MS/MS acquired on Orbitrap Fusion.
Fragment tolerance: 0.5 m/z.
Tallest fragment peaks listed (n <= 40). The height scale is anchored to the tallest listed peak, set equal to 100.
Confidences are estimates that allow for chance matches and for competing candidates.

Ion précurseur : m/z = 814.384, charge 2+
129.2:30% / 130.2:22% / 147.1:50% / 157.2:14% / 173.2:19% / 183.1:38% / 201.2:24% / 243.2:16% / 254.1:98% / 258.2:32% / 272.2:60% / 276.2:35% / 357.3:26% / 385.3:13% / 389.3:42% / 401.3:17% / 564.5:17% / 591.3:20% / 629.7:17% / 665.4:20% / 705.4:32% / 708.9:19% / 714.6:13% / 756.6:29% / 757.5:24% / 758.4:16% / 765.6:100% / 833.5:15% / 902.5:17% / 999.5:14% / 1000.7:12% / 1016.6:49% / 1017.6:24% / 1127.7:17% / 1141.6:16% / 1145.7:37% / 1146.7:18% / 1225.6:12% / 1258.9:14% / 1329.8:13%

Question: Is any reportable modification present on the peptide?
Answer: Yes, modified as follows: phosphorylation on S7.

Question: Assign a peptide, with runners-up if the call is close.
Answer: ISALENS[Phospho]KNSDLEK
Conf.: 0.99
Close rivals: none found

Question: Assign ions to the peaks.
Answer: {"y1": 147.1, "y2": 276.2, "y3": 389.3, "y5": 591.3, "y6": 705.4, "y7": 833.5, "y12++": 714.6, "b2": 201.2, "b3": 272.2, "b4": 385.3, "y1-H2O": 129.2, "y8-H3PO4": 902.5, "y9-H3PO4": 1016.6, "y10-H3PO4": 1145.7, "y10-H2O": 1225.6, "y12-H3PO4": 1329.8, "y12-H3PO4++": 665.4, "y13-H3PO4++": 708.9, "b2-H2O": 183.1, "b3-H2O": 254.1, "b11-H3PO4": 1141.6, "a2": 173.2, "a4": 357.3, "precursor-H3PO4++": 765.6, "y9-H3PO4 13C": 1017.6, "y10-H3PO4 13C": 1146.7}

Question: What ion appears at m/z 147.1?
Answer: m/z 147.1 is labelled y1, which refers to the last residue (K), charge 1+.